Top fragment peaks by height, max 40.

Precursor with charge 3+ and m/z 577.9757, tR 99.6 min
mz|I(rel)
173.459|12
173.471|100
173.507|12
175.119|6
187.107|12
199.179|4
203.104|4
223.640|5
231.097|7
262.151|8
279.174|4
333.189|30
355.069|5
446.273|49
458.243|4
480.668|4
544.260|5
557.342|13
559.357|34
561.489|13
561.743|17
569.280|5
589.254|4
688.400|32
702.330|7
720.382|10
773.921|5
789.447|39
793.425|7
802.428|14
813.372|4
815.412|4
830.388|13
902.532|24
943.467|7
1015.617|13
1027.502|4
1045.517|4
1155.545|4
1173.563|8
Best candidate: GAGTDEK(cm)ILTEIIASR
Reliability: likely
Observed mass: 1730.905 Da
Fragment assignments: 446.273 y(4), 789.447 y(7), 559.357 y(5), 688.400 y(6), 333.189 y(3), 902.532 y(8), 802.428 y(14)^2, 830.388 b(8), 1015.617 y(9), 1173.563 b(11), 262.151 y(2), 231.097 TE internal, 943.467 b(9), 793.425 y(14)-H2O^2, 175.119 y(1), 223.640 y(4)^2, 544.260 DEK(cm)I internal, 773.921 y(13)^2, 1027.502 b(10)-NH3, 1155.545 b(11)-H2O, 203.104 TE-CO internal

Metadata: The sample analysed here came from Sus scrofa. Sample conditions: material: small intestinal submucosa; treatment: decellularized (commercial). Proteolysis: trypsin. Acquisition instrument: Orbitrap Fusion.